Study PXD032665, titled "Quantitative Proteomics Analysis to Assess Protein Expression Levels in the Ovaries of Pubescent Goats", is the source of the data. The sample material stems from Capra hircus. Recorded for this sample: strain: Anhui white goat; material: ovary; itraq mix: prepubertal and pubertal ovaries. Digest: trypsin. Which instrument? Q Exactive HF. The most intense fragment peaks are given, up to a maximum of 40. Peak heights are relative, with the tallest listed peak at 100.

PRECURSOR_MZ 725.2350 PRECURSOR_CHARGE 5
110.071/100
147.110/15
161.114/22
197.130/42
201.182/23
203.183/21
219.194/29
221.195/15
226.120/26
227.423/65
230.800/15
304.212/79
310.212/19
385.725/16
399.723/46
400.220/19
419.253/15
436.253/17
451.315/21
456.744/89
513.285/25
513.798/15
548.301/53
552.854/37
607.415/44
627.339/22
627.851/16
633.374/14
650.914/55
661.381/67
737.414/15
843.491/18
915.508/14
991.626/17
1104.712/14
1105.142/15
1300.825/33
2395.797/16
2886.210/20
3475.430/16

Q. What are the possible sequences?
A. [iTRAQ8plex]-NELHNLLDK[iTRAQ8plex]PQLQGIPVLVLGN[Deamidated]K[iTRAQ8plex]R (0.99)

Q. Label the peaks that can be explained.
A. 110.071: imm(H), 197.130: internal PV, 226.120: internal PQ, 304.212: y2++, 310.212: internal IPV, 399.723: b4++, 419.253: b1, 456.744: b5++, 513.285: b6++, 548.301: b2, 552.854: y7++, 607.415: y2, 627.339: b8++, 650.914: y9++, 661.381: b3, 843.491: b9++, 991.626: y6, 1104.712: y7, 1105.142: b14++, 1300.825: y9

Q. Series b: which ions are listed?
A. b1, b2, b3, b4, b5, b6, b8, b9 and b14.

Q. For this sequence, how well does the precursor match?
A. Against the calculated m/z of 725.2372, the error is -3.1 ppm.

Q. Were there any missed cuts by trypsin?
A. It contains 1, located after K23.